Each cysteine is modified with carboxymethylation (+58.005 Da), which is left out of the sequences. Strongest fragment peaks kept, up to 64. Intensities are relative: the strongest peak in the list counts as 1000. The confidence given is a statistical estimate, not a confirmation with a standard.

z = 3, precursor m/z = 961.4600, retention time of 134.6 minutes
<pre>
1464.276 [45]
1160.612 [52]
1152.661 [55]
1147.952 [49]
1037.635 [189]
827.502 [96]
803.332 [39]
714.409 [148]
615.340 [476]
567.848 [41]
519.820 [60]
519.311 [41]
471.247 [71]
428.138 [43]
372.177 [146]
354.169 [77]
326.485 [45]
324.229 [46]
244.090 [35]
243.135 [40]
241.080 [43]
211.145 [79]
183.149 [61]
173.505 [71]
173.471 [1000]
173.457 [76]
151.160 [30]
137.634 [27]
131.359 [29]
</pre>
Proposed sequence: (fo)-LTEVQDDKEEEEEENPLLVPLEEK - very low
Measured neutral mass: 2881.358 Da
Identified fragments: [(243.135, "b2"), (324.229, "PLL internal"), (354.169, "b3-H2O"), (372.177, "b3"), (471.247, "b4"), (519.311, "y9²⁺"), (615.340, "y5"), (714.409, "y6"), (827.502, "y7"), (1037.635, "y9")]

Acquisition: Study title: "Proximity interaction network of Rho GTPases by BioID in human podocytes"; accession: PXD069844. Species sampled: Homo sapiens. Recorded for this sample: material: immortalized podocytes, streptavidin pulldown; treatment: BioID bait Cdc42; genotype: wild type. The proteins underwent trypsin digestion. Measurements were performed with Orbitrap Fusion as the instrument.